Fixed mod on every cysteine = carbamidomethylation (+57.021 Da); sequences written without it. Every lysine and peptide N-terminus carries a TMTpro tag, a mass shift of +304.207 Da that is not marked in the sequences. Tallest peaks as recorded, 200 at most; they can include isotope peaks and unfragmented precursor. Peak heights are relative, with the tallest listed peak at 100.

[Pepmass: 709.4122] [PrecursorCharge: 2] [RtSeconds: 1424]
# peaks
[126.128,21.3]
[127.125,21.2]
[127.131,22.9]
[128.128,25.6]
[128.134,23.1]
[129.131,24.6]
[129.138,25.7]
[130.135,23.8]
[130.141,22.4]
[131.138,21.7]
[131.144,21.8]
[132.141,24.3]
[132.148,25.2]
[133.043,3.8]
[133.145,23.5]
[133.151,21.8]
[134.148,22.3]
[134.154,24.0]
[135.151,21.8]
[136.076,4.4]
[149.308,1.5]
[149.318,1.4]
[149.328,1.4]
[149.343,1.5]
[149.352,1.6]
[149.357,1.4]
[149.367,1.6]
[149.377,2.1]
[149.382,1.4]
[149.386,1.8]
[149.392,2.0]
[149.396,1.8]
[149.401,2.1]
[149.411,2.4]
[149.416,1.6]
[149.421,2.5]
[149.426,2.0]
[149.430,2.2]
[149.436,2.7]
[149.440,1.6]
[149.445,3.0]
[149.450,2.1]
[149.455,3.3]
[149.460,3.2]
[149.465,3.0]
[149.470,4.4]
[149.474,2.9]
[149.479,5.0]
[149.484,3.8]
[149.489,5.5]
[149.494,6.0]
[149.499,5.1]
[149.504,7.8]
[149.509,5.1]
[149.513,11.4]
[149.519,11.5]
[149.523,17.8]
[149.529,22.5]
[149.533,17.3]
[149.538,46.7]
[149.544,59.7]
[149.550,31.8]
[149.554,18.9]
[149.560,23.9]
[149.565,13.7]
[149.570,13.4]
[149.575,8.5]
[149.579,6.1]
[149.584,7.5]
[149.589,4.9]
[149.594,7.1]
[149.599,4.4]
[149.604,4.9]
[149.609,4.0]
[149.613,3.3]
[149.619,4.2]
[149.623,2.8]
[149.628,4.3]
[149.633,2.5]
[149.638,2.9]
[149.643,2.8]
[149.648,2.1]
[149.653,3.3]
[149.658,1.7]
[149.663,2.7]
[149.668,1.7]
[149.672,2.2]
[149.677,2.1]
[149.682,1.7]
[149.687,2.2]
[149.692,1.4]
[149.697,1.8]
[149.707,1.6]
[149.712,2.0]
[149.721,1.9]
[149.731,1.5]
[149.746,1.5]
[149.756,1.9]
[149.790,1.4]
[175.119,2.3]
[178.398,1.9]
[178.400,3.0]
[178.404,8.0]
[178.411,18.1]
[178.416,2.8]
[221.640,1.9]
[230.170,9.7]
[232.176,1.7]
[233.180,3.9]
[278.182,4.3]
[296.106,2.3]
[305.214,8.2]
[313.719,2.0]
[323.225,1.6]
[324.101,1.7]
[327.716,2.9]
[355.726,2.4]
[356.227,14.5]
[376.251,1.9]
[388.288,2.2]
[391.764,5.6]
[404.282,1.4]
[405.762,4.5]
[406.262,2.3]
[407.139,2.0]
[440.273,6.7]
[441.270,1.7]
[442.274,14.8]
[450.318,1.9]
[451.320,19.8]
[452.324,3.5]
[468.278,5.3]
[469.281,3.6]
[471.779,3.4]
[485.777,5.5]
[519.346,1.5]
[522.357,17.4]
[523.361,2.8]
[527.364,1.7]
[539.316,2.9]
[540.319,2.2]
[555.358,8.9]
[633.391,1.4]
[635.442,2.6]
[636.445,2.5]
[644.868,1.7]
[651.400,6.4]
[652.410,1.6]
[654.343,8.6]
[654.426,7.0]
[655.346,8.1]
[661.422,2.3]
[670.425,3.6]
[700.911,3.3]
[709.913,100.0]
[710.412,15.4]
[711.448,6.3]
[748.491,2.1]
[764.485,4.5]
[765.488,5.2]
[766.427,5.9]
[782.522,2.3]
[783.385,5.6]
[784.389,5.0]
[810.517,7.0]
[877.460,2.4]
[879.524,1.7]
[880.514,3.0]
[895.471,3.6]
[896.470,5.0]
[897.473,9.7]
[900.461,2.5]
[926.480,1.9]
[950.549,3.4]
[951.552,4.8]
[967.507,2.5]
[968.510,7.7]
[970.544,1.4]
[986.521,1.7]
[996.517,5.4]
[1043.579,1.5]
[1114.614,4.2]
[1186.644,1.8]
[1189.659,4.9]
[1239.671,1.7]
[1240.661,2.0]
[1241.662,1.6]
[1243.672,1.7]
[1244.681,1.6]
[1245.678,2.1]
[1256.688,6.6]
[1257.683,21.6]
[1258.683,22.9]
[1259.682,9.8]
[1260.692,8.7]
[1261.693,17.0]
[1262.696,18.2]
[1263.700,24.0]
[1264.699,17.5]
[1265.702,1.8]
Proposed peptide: YADELAK
Estimated probability: 0.90
Precursor mass error: -0.8 ppm | Matched intensity: 33% | Backbone bonds with an ion: 6 of 6 | Organism: Homo sapiens | Residues whose order the peaks leave open: none
Peak assignments: tag reporter (126.128) | tag reporter (127.125) | tag reporter (127.131) | tag reporter (128.128) | tag reporter (128.134) | tag reporter (129.131) | tag reporter (129.138) | tag reporter (130.135) | tag reporter (130.141) | tag reporter (131.138) | tag reporter (131.144) | tag reporter (132.141) | tag reporter (132.148) | tag reporter (133.145) | tag reporter (133.151) | tag reporter (134.148) | tag reporter (134.154) | tag reporter (135.151) | imm. Y (136.076) | cleaved tag (305.214) | y1+ (451.320) | y1+ 13C (452.324) | b1+ (468.278) | y2+ (522.357) | y2+ 13C (523.361) | b2+ (539.316) | y3+ (635.442) | b3+ (654.343) | y4+ (764.485) | b4+ (783.385) | b4+ 13C (784.389) | b5+ (896.470) | y6+ (950.549) | b6+ (967.507)
Probably mixed in: HLVGVCYTEDEAK (3+), giving b2+ (555.358) | y3+ (651.400) | b3+ (654.426) | b4+ (711.448) | y4+ (766.427) | b5+ (810.517) | y5+ (895.471) | b6+ (970.544) | y6+ (996.517)

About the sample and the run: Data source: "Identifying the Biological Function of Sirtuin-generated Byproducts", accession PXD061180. The sample was prepared from Homo sapiens. Sample conditions: strain: HCT116; material: cell lysate; extract: soluble fraction after 48-58 °C heat gradient; multiplexed treatments: water control, O-acetyl-ADP-ribose, ADP-ribose, nicotinamide, NAD, AMP (1 mM each). The protease used was trypsin. The instrument was Orbitrap Fusion Lumos, and the fragmentation method was HCD.